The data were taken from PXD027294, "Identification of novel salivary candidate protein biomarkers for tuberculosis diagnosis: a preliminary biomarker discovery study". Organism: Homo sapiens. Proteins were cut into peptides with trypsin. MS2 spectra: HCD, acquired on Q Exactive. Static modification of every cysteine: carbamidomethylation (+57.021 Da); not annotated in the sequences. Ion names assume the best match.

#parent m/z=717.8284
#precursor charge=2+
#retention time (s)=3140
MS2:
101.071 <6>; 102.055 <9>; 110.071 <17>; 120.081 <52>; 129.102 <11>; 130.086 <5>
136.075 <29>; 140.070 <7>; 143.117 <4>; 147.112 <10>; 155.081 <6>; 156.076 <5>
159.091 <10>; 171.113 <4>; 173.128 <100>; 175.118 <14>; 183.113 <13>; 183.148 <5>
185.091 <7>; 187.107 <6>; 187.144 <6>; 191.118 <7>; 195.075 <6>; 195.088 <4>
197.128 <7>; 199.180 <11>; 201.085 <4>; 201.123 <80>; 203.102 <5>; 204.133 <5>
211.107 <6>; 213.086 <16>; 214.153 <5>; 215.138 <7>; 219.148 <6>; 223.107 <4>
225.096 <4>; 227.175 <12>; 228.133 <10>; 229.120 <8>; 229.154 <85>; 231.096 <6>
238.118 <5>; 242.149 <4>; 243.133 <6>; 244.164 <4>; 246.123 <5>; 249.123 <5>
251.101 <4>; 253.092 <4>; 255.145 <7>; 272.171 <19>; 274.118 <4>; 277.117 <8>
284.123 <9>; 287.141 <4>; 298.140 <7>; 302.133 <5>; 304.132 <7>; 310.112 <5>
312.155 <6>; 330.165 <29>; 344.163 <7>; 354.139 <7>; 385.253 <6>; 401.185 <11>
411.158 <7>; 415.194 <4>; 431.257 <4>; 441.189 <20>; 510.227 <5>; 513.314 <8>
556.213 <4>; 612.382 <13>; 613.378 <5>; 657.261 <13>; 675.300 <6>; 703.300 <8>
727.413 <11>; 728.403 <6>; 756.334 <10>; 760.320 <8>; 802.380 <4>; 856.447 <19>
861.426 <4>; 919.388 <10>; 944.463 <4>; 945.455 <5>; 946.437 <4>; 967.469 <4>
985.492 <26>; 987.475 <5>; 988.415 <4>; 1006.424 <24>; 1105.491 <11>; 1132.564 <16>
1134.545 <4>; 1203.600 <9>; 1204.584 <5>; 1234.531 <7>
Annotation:
  304.132 y3 +GPM
  441.189 y4 +H
  556.213 y5 +D
  657.261 y6 +T
  756.334 y7 +V
  919.388 y8 +Y
  1006.424 y9 +S
  1105.491 y10 +V
  1234.531 y11 +E
  201.123 b2 +SL
  330.165 b3 +E
  988.415 y9-H2O
  183.113 b2-H2O
  312.155 b3-H2O
  861.426 b8-H2O
  173.128 a2
  310.112 int. DHG
  354.139 int. TDH
  411.158 int. TDHG
  102.055 Imm-E
  110.071 Imm-H
  136.075 Imm-Y
Interpretation: SLEVSYVTDHGPM
Conf.: 0.90
Modifications: none | Formula: C62H95N15O22S | Theoretical neutral mass: 1433.6497 Da | Precursor mass error: -5.2 ppm | Backbone bonds with an ion: 9 of 12 | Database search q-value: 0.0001 | Precursor neutral mass: 1433.642 Da